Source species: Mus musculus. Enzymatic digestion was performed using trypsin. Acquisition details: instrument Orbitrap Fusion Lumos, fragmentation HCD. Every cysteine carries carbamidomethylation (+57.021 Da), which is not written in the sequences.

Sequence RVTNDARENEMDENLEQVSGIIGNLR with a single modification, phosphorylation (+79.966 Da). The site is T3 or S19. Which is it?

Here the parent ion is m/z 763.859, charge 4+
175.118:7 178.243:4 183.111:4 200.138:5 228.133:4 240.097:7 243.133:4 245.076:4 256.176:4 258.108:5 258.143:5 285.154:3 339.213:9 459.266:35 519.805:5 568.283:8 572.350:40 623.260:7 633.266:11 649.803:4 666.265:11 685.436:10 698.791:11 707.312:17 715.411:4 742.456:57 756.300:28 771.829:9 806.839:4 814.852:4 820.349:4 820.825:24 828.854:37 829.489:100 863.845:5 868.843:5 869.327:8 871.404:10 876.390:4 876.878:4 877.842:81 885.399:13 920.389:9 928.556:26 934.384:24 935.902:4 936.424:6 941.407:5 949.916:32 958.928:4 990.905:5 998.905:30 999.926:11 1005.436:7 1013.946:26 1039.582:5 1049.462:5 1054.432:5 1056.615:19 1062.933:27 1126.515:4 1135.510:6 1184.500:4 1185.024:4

The modification is placed on T3, which gives RVT(ph)NDARENEMDENLEQVSGIIGNLR. The observation of y8+ at 829.489, b14++ at 877.842 and b16++ at 998.905 is consistent with T3 and inconsistent with S19.

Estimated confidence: high
Peak identities:
829.489 → y8+
877.842 → b14++
742.456 → y7+
572.350 → y5+
828.854 → b14-H3PO4++
459.266 → y4+
949.916 → b16-H3PO4++
998.905 → b16++
756.300 → b12++
1062.933 → b17++
928.556 → y9+
1013.946 → b17-H3PO4++
934.384 → b15++
820.825 → b13++
1056.615 → y10+
707.312 → b12-H3PO4++
885.399 → b15-H3PO4++
666.265 → b5+
698.791 → b11++
633.266 → b10++
685.436 → y6+
771.829 → b13-H3PO4++
339.213 → b3-H3PO4+
869.327 → b14-NH3++
568.283 → b5-H3PO4+
240.097 → internal EQ-H2O
175.118 → y1+
623.260 → b15+++
1135.510 → b20-H3PO4++
1054.432 → b17-NH3++
1039.582 → y10-NH3+
258.108 → internal EQ
519.805 → y10-H2O++
868.843 → b14-H2O++
258.143 → internal SGI
200.138 → internal NL-CO
256.176 → b2+
1184.500 → b20++
228.133 → internal NL
649.803 → b11-H3PO4++
243.133 → internal LE
245.076 → internal DE
285.154 → internal IGN